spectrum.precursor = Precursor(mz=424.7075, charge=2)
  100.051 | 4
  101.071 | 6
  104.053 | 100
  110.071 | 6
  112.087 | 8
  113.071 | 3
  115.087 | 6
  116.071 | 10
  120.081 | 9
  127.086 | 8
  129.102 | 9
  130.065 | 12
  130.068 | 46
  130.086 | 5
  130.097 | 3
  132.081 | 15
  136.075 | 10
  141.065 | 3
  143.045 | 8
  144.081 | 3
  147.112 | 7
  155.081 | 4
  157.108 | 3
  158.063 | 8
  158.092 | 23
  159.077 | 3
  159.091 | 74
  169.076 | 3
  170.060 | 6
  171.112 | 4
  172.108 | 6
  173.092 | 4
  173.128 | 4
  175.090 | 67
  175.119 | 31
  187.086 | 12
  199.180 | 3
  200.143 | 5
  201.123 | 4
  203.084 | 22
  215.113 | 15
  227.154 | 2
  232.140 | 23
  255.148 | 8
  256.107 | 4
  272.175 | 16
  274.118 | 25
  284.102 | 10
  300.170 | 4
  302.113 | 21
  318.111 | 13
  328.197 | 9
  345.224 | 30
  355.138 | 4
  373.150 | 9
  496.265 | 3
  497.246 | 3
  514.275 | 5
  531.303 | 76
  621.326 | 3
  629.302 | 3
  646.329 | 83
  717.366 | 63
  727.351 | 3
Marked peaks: y1 +R = 175.119 | y2 +G = 232.140 | y3 +L = 345.224 | y4 +W = 531.303 | y5 +D = 646.329 | y6 +A = 717.366 | b2 +MA = 203.084 | b3 +D = 318.111 | y1-H2O = 157.108 | y1-NH3 = 158.092 | y2-NH3 = 215.113 | y3-NH3 = 328.197 | y4-NH3 = 514.275 | y5-NH3 = 629.302 | a2 = 175.090 | internal LG = 171.112 | internal WL-CO = 272.175 | internal DW-CO = 274.118 | internal WL = 300.170 | internal DW = 302.113 | internal ADW = 373.150 | imm(M) = 104.053 | imm(R-NH3) = 112.087 | imm(W) = 159.091
Candidate: MADWLGR [almost certain]
Calculated monoisotopic mass: 847.4011 Da | Error: -0.7 ppm | Share of listed intensity explained: 73% | Cleavages seen: 6 of 6 | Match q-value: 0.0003 | Neutral mass: 847.400 Da | Residues the ladder does not order: none

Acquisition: The sample derives from Brugia malayi. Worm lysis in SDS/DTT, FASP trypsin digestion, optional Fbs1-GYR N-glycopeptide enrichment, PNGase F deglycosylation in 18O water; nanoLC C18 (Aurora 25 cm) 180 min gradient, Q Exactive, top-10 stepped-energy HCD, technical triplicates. Sample details: material: microfilariae; time: microfilariae; treatment: PNGase F deglycosylation in 18O water; extract: total tryptic peptides (no enrichment). Cleaved with trypsin. Spectra were acquired by HCD fragmentation; the instrument was Q Exactive.